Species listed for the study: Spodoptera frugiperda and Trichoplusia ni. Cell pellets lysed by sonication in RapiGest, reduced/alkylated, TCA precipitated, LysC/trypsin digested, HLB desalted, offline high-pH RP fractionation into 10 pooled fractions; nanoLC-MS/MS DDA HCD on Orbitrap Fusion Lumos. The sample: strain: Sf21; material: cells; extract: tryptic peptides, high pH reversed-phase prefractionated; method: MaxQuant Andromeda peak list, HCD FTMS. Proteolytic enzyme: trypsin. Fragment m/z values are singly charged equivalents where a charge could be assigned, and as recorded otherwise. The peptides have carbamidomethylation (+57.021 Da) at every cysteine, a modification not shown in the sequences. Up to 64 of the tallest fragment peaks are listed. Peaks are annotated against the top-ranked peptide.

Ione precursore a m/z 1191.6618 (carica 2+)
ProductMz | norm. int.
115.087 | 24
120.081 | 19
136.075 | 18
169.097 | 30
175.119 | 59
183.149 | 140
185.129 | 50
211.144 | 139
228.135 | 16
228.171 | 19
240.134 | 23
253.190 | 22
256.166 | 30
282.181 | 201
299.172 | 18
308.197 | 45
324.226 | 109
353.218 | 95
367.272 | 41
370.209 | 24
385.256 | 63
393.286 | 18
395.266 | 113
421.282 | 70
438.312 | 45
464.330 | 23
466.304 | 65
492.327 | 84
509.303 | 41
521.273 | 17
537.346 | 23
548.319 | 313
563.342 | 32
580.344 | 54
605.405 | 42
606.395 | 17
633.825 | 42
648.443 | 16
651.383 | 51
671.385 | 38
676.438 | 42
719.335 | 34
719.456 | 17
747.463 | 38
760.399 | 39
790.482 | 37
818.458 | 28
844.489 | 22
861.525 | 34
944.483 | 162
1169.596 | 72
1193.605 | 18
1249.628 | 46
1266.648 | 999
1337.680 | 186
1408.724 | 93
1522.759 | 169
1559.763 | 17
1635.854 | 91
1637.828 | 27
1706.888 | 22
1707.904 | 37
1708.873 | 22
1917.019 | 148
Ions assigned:
175.119,y1
385.256,y3
548.319,y4
760.399,y6
944.483,y8
1169.596,y10
1266.648,y11
633.825,y11^2
1337.680,y12
1408.724,y13
1522.759,y14
1635.854,y15
1706.888,y16
1917.019,y18
185.129,b2
256.166,b3
353.218,b4
466.304,b5
676.438,b7
1249.628,y11-NH3
228.171,a3
648.443,a7
169.097,internal AP
183.149,internal PL-CO
211.144,internal PL
228.135,internal LN
240.134,internal AAP
282.181,internal APL
299.172,internal ALN
308.197,internal PLP
324.226,internal LPL
370.209,internal ALNA
395.266,internal LPLA
421.282,internal PLPL
580.344,internal PLALNA
605.405,internal PLPLAL
136.075,imm(Y)
1707.904,y16+i
Peptide matches:
* LAAPLPLALNAAPPQPSPDYPLR (almost certain)
Monoisotopic mass: 2381.3107 Da; Precursor mass error: -0.7 ppm; Share of listed intensity explained: 83%